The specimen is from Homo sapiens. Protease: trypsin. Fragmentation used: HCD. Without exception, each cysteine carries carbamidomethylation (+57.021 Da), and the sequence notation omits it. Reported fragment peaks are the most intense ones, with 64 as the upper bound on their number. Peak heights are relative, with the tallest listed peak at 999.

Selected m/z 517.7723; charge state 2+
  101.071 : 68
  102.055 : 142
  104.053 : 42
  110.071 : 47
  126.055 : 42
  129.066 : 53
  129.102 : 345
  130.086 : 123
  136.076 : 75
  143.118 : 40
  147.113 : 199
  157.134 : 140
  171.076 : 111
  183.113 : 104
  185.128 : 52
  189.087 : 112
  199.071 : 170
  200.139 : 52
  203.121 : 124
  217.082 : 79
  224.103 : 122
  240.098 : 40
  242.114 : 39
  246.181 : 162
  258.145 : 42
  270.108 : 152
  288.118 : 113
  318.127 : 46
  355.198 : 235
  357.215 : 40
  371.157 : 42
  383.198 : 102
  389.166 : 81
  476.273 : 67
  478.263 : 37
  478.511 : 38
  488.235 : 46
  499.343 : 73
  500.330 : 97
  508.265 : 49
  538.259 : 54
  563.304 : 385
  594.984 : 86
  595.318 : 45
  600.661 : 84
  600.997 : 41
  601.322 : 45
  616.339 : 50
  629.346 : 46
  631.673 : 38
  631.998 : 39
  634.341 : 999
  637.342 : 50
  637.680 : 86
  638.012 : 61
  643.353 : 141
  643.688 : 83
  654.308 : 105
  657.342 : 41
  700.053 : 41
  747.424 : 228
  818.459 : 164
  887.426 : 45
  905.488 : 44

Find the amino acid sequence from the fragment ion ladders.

At charge 2+, a precursor m/z of 517.7723 gives a neutral mass of 1033.530 Da.

y series, C-terminal end first, starting from the mass of water plus a proton (19.018):
y1 147.113: +128.095 = K
y2 246.181: +99.068 = V
y4 476.273: +230.092 = a gap that may be E + T, or M + V (this step gives no order)
y5 563.304: +87.031 = S
y6 634.341: +71.037 = A
y7 747.424: +113.083 = L/I
y8 818.459: +71.035 = A
y9 905.488: +87.029 = S
From the last y ion to the intact peptide (MH+): 129.05 = E

b ladder, read from the N-terminal end, beginning with a proton (1.007):
b2 217.082: +216.075 = a gap that may be D + T, or E + S (this step gives no order)
b3 288.118: +71.036 = A

What the steps support is ESALAS[gap 230.092]VK; they leave the rest open. Leu and Ile weigh the same, so both are written L.

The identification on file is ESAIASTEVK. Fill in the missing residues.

230.092: TE, 230.090 by calculation
The peptide's calculated mass is 1033.529 Da.

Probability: 99%
Fragment assignments: 102.055 a1, 129.102 y1-H2O, 130.086 y1-NH3, 147.113 y1, 157.134 int. AI-CO, 185.128 int. AI, 189.087 a2, 199.071 b2-H2O, 217.082 b2, 246.181 y2, 270.108 b3-H2O, 288.118 b3, 318.127 int. STE, 357.215 y3-H2O, 389.166 int. ASTE, 476.273 y4, 563.304 y5, 634.341 y6, 747.424 y7, 818.459 y8, 905.488 y9